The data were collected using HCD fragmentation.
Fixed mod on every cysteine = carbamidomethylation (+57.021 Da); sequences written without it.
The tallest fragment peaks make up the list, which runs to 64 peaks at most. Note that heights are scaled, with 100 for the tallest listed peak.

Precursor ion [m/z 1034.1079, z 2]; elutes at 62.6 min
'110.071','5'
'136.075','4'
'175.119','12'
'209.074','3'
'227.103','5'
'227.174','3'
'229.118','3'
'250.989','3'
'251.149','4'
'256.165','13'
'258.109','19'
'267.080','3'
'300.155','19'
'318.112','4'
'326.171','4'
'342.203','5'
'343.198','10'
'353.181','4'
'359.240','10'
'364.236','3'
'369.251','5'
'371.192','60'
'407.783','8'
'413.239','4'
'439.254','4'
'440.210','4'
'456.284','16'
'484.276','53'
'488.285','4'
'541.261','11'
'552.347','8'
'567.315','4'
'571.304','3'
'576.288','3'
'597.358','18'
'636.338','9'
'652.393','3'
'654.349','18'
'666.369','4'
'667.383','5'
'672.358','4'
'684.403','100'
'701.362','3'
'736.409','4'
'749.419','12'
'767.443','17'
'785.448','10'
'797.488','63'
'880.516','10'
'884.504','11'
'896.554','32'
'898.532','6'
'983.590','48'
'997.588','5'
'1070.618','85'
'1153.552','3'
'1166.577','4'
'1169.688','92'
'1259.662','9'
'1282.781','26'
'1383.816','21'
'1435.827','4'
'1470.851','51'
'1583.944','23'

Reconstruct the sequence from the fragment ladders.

Since the precursor at m/z 1034.1079 has charge 2+, its neutral mass is 2066.201 Da.

Series: y; read from: C-terminus; start: water plus a proton (19.018):
y1 175.119: +156.101 = R
y3 359.240: +184.121 = tentatively A + L/I, order unknown
y4 488.285: +129.045 = E
y? 797.488: +309.203 = a stretch of undetermined residues
y? 896.554: +99.066 = V
y? 983.590: +87.036 = S
y? 1070.618: +87.028 = S
y? 1169.688: +99.070 = V
y? 1282.781: +113.093 = L/I
y? 1470.851: +188.070 = tentatively G + M, or S + T, order unknown
y? 1583.944: +113.093 = L/I
Taking the last y ion from MH+ leaves 483.26 = a stretch of undetermined residues

b ions: N-terminus first, starting mass one proton (1.007):
b2 229.118: +228.111 = tentatively D + L/I, or E + V, or M + P, order unknown
b3 300.155: +71.037 = A
b4 371.192: +71.037 = A
b5 484.276: +113.084 = L/I
b6 597.358: +113.082 = L/I
b8 785.448: +188.090 = tentatively S + T, order unknown
b9 898.532: +113.084 = L/I
b10 997.588: +99.056 = V
b? 1383.816: +386.228 = a stretch of undetermined residues

b 1383.816 plus y 797.488 differs from the neutral mass plus two protons by 113.09 = L/I
b 1383.816 plus y 488.285 differs from the neutral mass plus two protons by 196.11 = tentatively P + V, order unknown

Together the steps give <228.111>AALL<188.090>LVSSVL<196.11>E<184.121>R, with each open stretch written as its mass. L stands for leucine or isoleucine, which have the same mass.

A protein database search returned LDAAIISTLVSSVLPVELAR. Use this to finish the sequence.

Gap 228.111 -> LD (228.111)
Gap 188.090 -> ST (188.080)
Gap 196.11 -> PV (196.121)
Gap 184.121 -> LA (184.121)
The whole peptide comes to 2066.199 Da, against 2066.201 measured.

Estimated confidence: firm, 99%
Assigned peaks:
  175.119 y1 +R
  359.240 y3 +LA
  488.285 y4 +E
  797.488 y7 +LPV
  896.554 y8 +V
  983.590 y9 +S
  1070.618 y10 +S
  1169.688 y11 +V
  1282.781 y12 +L
  1470.851 y14 +ST
  1583.944 y15 +I
  229.118 b2 +LD
  300.155 b3 +A
  371.192 b4 +A
  484.276 b5 +I
  597.358 b6 +I
  785.448 b8 +ST
  898.532 b9 +L
  997.588 b10 +V
  1383.816 b14
  667.383 y6-NH3
  353.181 b4-H2O
  880.516 b9-H2O
  343.198 a4
  456.284 a5
  227.174 internal II
  256.165 internal AAI
  258.109 internal DAA
  326.171 internal PVE
  342.203 internal VEL
  369.251 internal AAII
  413.239 internal VELA
  439.254 internal LPVE